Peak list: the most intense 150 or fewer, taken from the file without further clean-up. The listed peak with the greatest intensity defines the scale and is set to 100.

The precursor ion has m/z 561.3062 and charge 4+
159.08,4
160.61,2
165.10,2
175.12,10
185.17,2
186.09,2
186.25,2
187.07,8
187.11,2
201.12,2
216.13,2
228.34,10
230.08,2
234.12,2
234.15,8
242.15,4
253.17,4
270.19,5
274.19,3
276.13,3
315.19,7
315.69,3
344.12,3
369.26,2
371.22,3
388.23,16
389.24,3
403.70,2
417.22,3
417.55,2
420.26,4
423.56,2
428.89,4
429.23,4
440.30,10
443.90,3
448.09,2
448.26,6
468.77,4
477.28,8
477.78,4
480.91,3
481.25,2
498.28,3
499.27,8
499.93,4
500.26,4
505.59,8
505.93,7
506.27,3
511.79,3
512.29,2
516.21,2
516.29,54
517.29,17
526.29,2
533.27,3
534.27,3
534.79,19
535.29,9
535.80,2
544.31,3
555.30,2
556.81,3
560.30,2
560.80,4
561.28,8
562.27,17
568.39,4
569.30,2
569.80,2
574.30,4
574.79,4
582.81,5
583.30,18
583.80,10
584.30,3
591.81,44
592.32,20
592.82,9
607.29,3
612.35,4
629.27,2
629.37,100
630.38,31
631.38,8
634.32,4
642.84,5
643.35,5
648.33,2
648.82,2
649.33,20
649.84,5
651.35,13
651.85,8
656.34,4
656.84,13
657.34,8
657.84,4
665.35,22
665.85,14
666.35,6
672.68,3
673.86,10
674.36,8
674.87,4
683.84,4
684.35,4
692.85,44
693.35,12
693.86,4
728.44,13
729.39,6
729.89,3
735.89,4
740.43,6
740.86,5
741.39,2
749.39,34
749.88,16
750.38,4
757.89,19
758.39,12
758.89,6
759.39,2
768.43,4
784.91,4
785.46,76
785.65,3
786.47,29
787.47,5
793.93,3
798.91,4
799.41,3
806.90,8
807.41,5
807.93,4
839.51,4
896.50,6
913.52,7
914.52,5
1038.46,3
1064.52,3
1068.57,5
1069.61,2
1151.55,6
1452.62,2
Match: LRVAKGDVNDNFQGVLQNVR - very high
Molecular formula: C96H160N32O30; Backbone bonds with an ion: 16 of 19; Protein's organism: Mus musculus; Residues whose order the peaks leave open: L1-R2, G6-V8
Marked peaks: 629.37 (y5); 785.46 (y7); 516.29 (y4); 591.81 (b11++); 630.38 (y5 isotope); 786.47 (y7 isotope); 665.35 (b12++); 592.32 (b11++ isotope); 534.79 (b10++); 757.89 (b14++); 583.30 (b11-NH3++); 517.29 (y4 isotope); 388.23 (y3); 665.85 (b12++ isotope); 728.44 (y6); 656.84 (b12-NH3++); 758.39 (b14++ isotope); 440.30 (b4); 175.12 (y1); 583.80 (b11-NH3++ isotope); 535.29 (b10++ isotope); 592.82 (b11++ 2nd isotope); 631.38 (y5 2nd isotope); 499.27 (y4-NH3); 657.34 (b12-NH3++ isotope); 477.28 (b9++); 505.59 (b14+++); 315.19 (y5++); 913.52 (y8); 505.93 (b14+++ isotope); 758.89 (b14++ 2nd isotope); 666.35 (b12++ 2nd isotope); 896.50 (y8-NH3); 787.47 (y7 2nd isotope); 914.52 (y8 isotope); 582.81 (b11-H2O++); 1068.57 (b10); 270.19 (b2); 657.84 (b12-NH3++ 2nd isotope); 839.51 (b8); 798.91 (b15-NH3++); 253.17 (b2-NH3); 477.78 (b9++ isotope); 612.35 (y5-NH3); 420.26 (b8++); 468.77 (b9-NH3++); 568.39 (b5); 656.34 (b12-H2O++); 242.15 (internal LQ); 799.41 (b15-NH3++ isotope); 276.13 (internal FQ); 315.69 (y5++ isotope); 344.12 (internal NDN); 498.28 (y4-H2O); 389.24 (y3 isotope); 443.90 (b12+++); 584.30 (b11-NH3++ 2nd isotope); 274.19 (y2); 506.27 (b14+++ 2nd isotope); 556.81 (prec-H2O++++); 230.08 (internal ND); 369.26 (b3); 759.39 (b14++ 3rd isotope); 186.09 (internal QG); 526.29 (b10-NH3++)

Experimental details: Material from Mus musculus was analysed. Experimental condition: material: platelet lysate; extract: HILIC glycopeptide enrichment of tryptic peptides. Peptides were generated by digestion with trypsin. Acquisition: HCD on Orbitrap Exploris 480.